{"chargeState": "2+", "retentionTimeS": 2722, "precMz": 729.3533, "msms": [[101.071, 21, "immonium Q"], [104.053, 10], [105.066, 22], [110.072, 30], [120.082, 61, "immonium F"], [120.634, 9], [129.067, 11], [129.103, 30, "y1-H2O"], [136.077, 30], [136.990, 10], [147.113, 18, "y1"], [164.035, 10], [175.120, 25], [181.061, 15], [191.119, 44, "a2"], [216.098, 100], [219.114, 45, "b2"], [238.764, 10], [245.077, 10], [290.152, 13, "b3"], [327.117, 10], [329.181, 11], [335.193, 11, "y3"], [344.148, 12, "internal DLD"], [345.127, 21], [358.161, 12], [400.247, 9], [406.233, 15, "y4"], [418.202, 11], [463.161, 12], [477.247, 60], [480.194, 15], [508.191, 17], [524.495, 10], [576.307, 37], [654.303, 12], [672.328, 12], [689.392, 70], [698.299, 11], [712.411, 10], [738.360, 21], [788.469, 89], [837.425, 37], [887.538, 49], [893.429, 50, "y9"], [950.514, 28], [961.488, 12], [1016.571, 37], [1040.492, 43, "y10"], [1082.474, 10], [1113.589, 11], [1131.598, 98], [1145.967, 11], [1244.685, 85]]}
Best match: AFAQFGSDLDASTK 99%
Calculated monoisotopic mass: 1456.6834 Da; Matched intensity: 24%; Backbone bonds with an ion: 7 of 13; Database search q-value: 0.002; Protein: ATP synthase subunit alpha, mitochondrial (ATP1, P07251); Location: 439-452; Taxon: Saccharomyces cerevisiae; Observed mass: 1456.692 Da

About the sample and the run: This one is from Saccharomyces cerevisiae. Percoll-gradient purified mitochondria from YPGlyA-grown cells, guanidine lysis, acetone precipitation, tryptic digestion; Evosep One with Orbitrap Exploris 480, DDA positive mode; searches include phosphoadenosine (HKSTY) and phosphorylation variable modifications. Sample conditions: material: mitochondria; genotype: wild type; method: Orbitrap Exploris 480, DDA positive mode. Protein cleavage by trypsin. MS/MS fragmentation: HCD.